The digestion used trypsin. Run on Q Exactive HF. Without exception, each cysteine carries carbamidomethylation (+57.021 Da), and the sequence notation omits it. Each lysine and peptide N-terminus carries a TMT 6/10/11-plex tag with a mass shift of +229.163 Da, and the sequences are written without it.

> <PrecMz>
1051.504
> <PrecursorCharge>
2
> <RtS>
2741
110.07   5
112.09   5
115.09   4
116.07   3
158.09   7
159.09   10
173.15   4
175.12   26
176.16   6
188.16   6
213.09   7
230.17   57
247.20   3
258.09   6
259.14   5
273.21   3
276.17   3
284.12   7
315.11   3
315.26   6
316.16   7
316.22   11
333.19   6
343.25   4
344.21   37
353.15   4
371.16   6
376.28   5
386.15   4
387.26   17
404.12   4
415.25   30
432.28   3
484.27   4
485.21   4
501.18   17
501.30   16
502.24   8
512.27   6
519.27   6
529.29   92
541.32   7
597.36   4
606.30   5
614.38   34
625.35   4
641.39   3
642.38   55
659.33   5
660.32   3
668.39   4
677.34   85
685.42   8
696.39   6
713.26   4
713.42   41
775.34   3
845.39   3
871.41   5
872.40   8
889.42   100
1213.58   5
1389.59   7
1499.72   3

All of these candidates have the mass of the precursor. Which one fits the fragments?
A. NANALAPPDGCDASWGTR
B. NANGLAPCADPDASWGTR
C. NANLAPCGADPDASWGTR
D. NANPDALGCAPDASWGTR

Pick C, NANLAPCGADPDASWGTR.

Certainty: 99%
Peak annotations:
112.09 imm(R-17)
158.09 y1-17
159.09 imm(W)
175.12 y1
213.09 int. DP
230.17 whole tag
258.09 int. PC
259.14 y2-17
276.17 y2
284.12 int. ADP
315.11 int. PCG
316.16 y3-17
316.22 a1
333.19 y3
344.21 b1
371.16 int. PDAS
386.15 int. APCG
387.26 a2
404.12 int. CGAD
415.25 b2
501.18 int. PCGAD
501.30 a3
502.24 y4-17
512.27 b3-17
519.27 y4
529.29 b3
606.30 y5
614.38 a4
625.35 b4-17
642.38 b4
659.33 y6-18
677.34 y6
685.42 a5
696.39 b5-17
713.42 b5
775.34 y7-17
871.41 y8-18
872.40 y8-17
889.42 y8
1213.58 b10
1389.59 y13